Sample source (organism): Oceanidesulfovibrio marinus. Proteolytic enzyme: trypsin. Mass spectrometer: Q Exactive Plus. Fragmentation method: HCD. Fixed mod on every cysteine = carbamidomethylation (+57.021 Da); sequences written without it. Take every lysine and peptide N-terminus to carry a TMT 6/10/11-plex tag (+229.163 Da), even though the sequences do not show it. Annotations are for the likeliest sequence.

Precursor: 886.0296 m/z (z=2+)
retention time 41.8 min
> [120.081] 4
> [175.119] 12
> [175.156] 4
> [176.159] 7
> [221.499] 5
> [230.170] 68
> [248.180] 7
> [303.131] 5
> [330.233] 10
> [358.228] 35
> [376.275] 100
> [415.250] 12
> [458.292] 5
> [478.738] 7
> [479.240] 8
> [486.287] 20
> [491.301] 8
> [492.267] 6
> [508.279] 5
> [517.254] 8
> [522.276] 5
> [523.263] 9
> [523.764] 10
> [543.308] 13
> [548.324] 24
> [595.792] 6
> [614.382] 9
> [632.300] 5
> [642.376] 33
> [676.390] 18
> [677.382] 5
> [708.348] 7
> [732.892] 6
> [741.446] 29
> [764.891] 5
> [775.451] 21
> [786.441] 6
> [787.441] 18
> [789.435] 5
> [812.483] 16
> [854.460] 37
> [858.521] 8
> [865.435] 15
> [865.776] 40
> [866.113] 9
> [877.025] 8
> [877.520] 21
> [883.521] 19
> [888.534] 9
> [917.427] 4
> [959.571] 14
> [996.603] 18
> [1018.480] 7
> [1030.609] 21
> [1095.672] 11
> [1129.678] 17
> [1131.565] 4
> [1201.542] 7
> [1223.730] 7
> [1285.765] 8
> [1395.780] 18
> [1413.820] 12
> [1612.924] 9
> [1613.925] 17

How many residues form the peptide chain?
14 residues long.

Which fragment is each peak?
376.275: y1 +K | 491.301: y2 +D | 548.324: y3 +G | 775.451: y5 +VQ | 888.534: y6 +I | 959.571: y7 +A | 1030.609: y8 +A | 1129.678: y9 +V | 1285.765: y11 +GV | 1413.820: y13 +GA | 358.228: b1 +Q | 415.250: b2 +G | 486.287: b3 +A | 543.308: b4 +G | 642.376: b5 +V | 741.446: b6 +V | 812.483: b7 +A | 883.521: b8 +A | 996.603: b9 +I | 1095.672: b10 +V | 1223.730: b11 +Q | 1395.780: b13 +GD | 330.233: a1 | 458.292: a3 | 614.382: a5 | 877.025: parent-H2O++ | 877.520: parent-NH3++ | 230.170: intact tag

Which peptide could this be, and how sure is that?
QGAGVVAAIVQGDK, near certain, 99%

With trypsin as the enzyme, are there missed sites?
No site was missed.

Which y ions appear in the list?
y1, y2, y3, y5, y6, y7, y8, y9, y11 and y13.

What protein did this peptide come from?
HPF/RaiA family ribosome-associated protein (DQK91_18340, A0A6P1ZBH0), residues 161 to 174.

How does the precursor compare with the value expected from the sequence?
Error in ppm: +2.3 (calculated m/z 886.0275).